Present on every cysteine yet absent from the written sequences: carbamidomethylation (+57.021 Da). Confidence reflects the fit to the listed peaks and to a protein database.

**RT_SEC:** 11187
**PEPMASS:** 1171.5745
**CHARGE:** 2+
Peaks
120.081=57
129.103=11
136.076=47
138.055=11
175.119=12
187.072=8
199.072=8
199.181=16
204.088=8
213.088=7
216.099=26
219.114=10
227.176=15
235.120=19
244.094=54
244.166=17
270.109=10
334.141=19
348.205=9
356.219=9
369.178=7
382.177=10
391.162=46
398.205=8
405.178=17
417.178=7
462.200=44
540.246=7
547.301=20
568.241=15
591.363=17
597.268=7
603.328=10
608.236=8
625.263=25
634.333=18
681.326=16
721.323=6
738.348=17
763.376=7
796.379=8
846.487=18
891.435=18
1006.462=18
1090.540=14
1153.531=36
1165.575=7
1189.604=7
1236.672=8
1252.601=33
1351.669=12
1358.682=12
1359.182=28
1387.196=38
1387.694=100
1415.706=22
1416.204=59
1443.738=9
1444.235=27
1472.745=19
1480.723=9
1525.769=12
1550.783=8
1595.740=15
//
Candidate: LLEYDIDEVVFDQESPFQR
Conf.: near certain
Precursor error: +9.8 ppm
Bonds covered: 13 of 18
Protein's organism: Bombyx mori
Neutral mass: 2341.134 Da
Marked peaks:
mz,ion
120.08,imm(F)
136.08,imm(Y)
391.16,int. FDQ
1153.53,y9
1252.60,y10
547.30,y4
891.44,y7
1006.46,y8
634.33,y5
199.18,a2
1595.74,y13
227.18,b2
1090.54,b9
1351.67,y11
175.12,y1
1480.72,y12
356.22,b3
763.38,y6
1189.60,b10

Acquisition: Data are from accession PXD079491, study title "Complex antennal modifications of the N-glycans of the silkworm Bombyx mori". The sample was obtained from Bombyx mori. The proteins underwent trypsin digestion. Precursors were fragmented using HCD; instrument: Q Exactive HF.